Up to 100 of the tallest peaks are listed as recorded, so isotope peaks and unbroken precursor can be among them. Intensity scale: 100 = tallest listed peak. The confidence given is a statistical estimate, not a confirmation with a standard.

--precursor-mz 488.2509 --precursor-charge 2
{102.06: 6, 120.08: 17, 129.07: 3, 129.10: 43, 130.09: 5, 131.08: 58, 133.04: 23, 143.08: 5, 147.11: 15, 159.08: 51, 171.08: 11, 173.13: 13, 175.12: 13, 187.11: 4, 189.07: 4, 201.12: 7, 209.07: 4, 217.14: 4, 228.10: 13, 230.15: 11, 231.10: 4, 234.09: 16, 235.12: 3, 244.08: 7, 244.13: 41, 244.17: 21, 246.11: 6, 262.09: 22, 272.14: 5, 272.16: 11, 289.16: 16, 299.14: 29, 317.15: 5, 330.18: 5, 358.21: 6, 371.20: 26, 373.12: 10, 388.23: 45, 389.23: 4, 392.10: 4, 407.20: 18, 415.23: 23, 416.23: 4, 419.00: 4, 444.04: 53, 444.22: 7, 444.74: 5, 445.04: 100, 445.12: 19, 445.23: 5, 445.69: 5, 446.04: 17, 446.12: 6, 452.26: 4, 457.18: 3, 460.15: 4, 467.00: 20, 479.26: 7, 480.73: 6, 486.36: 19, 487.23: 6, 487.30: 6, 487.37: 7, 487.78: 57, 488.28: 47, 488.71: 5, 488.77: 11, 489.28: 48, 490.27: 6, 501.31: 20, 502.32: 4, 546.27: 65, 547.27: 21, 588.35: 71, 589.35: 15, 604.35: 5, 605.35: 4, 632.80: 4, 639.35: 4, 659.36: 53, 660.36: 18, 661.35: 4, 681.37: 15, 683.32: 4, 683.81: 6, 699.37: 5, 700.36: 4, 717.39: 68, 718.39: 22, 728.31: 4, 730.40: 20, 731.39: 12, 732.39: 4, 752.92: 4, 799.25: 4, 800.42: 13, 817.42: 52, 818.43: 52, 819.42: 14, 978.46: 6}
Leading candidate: SASAIMGNPK, 99%
Chemical formula: C40H70N12O14S
Calculated monoisotopic mass: 974.4855 Da
Precursor error: +1.8 ppm
Stretches of unproven order: S1-A2
Ion assignments:
* 129.10 = y1-H2O
* 130.09 = y1-NH3
* 131.08 = a2
* 147.11 = y1
* 159.08 = b2
* 228.10 = b3-H2O
* 244.17 = y2
* 246.11 = b3
* 272.16 = SAI internal
* 299.14 = b4-H2O
* 317.15 = b4
* 330.18 = y6²⁺
* 358.21 = y3
* 415.23 = y4
* 416.23 = y4 M+1
* 546.27 = y5
* 547.27 = y5 M+1
* 659.36 = y6
* 660.36 = y6 M+1
* 730.40 = y7
* 817.42 = y8
* 818.43 = y8 M+1

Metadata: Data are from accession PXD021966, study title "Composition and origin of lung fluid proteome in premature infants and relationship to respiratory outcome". This one is from Homo sapiens. The sample: material: tracheal aspirate; clinical group: intubated premature infant with lung injury. Proteins were cut into peptides with trypsin. Fragmentation was carried out by HCD, with Q Exactive as the instrument.